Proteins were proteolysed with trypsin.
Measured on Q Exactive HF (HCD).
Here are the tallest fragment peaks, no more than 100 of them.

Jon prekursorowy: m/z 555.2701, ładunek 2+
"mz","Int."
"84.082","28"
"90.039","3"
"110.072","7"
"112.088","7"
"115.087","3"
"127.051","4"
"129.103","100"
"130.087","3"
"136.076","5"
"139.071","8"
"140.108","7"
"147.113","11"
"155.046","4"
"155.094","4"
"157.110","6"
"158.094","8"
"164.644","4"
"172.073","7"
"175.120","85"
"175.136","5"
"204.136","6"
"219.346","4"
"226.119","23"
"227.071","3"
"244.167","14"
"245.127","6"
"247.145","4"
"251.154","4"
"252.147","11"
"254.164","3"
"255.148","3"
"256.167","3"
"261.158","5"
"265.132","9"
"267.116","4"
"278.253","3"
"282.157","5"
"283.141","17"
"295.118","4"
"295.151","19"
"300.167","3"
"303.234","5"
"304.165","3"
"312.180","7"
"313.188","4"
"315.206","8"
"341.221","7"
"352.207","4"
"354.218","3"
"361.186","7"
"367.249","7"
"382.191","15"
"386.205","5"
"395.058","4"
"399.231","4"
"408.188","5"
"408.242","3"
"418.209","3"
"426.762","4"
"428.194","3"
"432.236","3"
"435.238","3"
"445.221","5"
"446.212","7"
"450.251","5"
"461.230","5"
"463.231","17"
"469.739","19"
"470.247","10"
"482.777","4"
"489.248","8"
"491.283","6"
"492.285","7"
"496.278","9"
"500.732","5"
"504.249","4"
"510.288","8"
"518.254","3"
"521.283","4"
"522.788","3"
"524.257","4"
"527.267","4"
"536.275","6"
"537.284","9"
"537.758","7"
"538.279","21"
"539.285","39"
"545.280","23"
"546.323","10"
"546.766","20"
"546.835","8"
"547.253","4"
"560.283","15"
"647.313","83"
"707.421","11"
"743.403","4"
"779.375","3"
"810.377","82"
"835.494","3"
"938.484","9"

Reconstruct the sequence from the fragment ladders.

The uncharged mass of the precursor at m/z 555.2701 (2+) is 1108.526 Da.

Here is the y series, read from the C-terminus and starting from water plus a proton (19.018):
y1 175.120: +156.102 = R
y2 304.165: +129.045 = E
y3 361.186: +57.021 = G
y4 489.248: +128.062 = Q
y5 560.283: +71.035 = A
y6 647.313: +87.030 = S
y7 810.377: +163.064 = Y
y8 938.484: +128.107 = K
How far from the last y ion to MH+? 171.05 = possibly G + N (order not shown)

b ions in order from the N-terminus, measured from a proton (1.007):
b2 172.073: +171.066 = possibly G + N (order not shown)
b3 300.167: +128.094 = K
b4 463.231: +163.064 = Y

Partial sequence: {171.066}KYSAQGER.

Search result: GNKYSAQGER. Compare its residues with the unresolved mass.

171.066 = GN (calculated 171.064)
The peptide's calculated mass is 1108.526 Da.

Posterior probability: 99%
Assigned peaks: 175.12 y1 +R | 304.17 y2 +E | 361.19 y3 +G | 489.25 y4 +Q | 560.28 y5 +A | 647.31 y6 +S | 810.38 y7 +Y | 938.48 y8 +K | 469.74 y8 2+ | 172.07 b2 +GN | 300.17 b3 +K | 463.23 b4 +Y | 157.11 y1-H2O | 158.09 y1-NH3 | 461.23 y8-NH3 2+ | 518.25 y9-NH3 2+ | 155.05 b2-NH3 | 282.16 b3-H2O | 283.14 b3-NH3 | 445.22 b4-H2O | 446.21 b4-NH3 | 435.24 a4 | 546.77 precursor-NH3 2+ | 84.08 immonium K-NH3 | 112.09 immonium R-NH3 | 136.08 immonium Y